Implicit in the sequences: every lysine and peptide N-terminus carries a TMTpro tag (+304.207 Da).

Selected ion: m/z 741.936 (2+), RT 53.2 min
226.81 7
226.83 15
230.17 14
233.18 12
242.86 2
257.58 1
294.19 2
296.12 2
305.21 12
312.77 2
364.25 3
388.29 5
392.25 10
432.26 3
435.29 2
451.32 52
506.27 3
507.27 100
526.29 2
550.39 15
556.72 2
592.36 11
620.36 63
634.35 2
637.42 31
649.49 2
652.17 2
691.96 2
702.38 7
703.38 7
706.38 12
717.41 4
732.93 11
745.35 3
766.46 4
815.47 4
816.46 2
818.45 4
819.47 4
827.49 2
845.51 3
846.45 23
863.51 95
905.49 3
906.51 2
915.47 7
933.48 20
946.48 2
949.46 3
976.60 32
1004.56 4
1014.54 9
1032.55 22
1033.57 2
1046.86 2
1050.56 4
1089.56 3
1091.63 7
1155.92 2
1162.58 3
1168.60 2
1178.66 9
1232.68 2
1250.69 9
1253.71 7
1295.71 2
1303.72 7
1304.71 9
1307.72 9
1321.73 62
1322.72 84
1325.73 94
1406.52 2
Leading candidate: SDLPESVK, 99%
Theoretical neutral mass: 1481.8587 Da
Intensity explained: 56%
Neutral mass: 1481.857 Da
Order not shown by the fragments: none
Peaks accounted for: 305.21 [whole tag], 364.25 [a1], 392.25 [b1], 432.26 [y5++], 451.32 [y1], 507.27 [b2], 550.39 [y2], 592.36 [a3], 620.36 [b3], 637.42 [y3], 717.41 [b4], 732.93 [prec-H2O++], 766.46 [y4], 818.45 [a5], 845.51 [y5-H2O], 846.45 [b5], 863.51 [y5], 905.49 [a6], 915.47 [b6-H2O], 933.48 [b6], 976.60 [y6], 1004.56 [a7], 1014.54 [b7-H2O], 1032.55 [b7], 1091.63 [y7]

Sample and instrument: Proteins were cut into peptides with trypsin. Run on Orbitrap Fusion Lumos.